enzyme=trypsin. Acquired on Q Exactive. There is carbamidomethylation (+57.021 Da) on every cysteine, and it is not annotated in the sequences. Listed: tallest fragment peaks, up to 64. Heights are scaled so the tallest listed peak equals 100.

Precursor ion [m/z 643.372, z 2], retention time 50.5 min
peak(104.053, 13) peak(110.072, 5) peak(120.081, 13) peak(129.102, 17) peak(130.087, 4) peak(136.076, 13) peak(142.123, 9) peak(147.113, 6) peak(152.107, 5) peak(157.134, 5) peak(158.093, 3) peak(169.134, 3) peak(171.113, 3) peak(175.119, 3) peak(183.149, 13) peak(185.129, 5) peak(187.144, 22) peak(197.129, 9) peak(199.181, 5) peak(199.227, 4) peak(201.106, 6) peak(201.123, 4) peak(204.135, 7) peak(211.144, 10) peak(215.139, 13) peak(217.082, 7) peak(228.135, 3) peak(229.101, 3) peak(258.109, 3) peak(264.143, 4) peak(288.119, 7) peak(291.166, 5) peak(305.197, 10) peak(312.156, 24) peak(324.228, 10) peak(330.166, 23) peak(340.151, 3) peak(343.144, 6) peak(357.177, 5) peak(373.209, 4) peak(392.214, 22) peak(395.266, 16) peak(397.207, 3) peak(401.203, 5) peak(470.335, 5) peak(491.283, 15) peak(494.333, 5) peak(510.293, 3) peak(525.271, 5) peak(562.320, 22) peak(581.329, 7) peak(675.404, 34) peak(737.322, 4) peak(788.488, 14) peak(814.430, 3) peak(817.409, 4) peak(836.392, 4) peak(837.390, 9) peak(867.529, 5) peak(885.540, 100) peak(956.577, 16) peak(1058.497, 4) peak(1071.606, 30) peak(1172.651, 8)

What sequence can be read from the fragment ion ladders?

Precursor m/z = 643.372, charge = 2+, neutral mass = 1284.729 Da.

From a start of water plus a proton (19.018), the y ions read from the C-terminal end:
y1 147.113: +128.095 = K
y3 291.166: +144.053 = possibly G + S
y4 392.214: +101.048 = T
y5 491.283: +99.069 = V
y6 562.320: +71.037 = A
y7 675.404: +113.084 = L/I
y8 788.488: +113.084 = L/I
y9 885.540: +97.052 = P
y10 956.577: +71.037 = A
y11 1071.606: +115.029 = D
y12 1172.651: +101.045 = T
From: last y ion; to: whole peptide (MH+); difference: 113.09 = L/I

b ions: N-terminus first, starting mass one proton (1.007):
b2 215.139: +214.132 = possibly L/I + T
b3 330.166: +115.027 = D
b4 401.203: +71.037 = A

The steps fix LTDAPLLAVT(144.053 Da)K, where a mass stands for residues that they leave open. Mass does not tell L from I, so L stands for either.

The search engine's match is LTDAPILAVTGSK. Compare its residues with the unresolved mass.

144.053 Da is GS, whose residues add up to 144.053.
Its calculated mass is 1284.729 Da, and the precursor gives 1284.729.

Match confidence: 99%
Assigned peaks: {"y1-H2O": 129.102, "y1-NH3": 130.087, "y1": 147.113, "LA-CO internal": 157.134, "AV internal": 171.113, "PI-CO internal": 183.149, "LA internal": 185.129, "a2": 187.144, "b2-H2O": 197.129, "VT internal": 201.123, "PI internal": 211.144, "b2": 215.139, "TD internal": 217.082, "TDA internal": 288.119, "y3": 291.166, "b3-H2O": 312.156, "PIL internal": 324.228, "b3": 330.166, "a4": 373.209, "y4": 392.214, "APIL internal": 395.266, "DAPI internal": 397.207, "b4": 401.203, "y5": 491.283, "PILAV internal": 494.333, "y6": 562.320, "y7": 675.404, "y8": 788.488, "y9-H2O": 867.529, "y9": 885.540, "y10": 956.577, "y11": 1071.606, "y12": 1172.651}